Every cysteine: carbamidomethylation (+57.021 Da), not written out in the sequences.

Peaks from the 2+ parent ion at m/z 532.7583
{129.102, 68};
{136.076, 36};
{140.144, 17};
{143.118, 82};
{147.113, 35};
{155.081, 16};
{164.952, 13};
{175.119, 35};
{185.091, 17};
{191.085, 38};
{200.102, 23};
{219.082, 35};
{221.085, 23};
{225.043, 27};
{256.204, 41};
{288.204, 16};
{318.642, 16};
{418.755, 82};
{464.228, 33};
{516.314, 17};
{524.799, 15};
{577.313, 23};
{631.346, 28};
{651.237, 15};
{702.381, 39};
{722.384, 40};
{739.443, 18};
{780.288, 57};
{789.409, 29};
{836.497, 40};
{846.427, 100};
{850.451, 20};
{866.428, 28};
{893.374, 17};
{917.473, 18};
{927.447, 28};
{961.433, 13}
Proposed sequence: M[Oxidation]AGSADVEIR
Match confidence: confident, 99%
PTMs: oxidation on M1; Chemical formula: C42H73N13O17S; Monoisotopic mass: 1063.4968 Da; Precursor error: +4.9 ppm; Intensity explained: 31%; Cleavages seen: 8 of 9; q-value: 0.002; Stretches of unproven order: V7-E8
Peak labels:
175.12	y1
288.20	y2
516.31	y4
631.35	y5
702.38	y6
789.41	y7
846.43	y8
917.47	y9
219.08	b2
155.08	b2-CH4SO
191.09	a2

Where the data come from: Protease used: trypsin. The instrument in this experiment was LTQ Orbitrap Elite; ions were fragmented by HCD.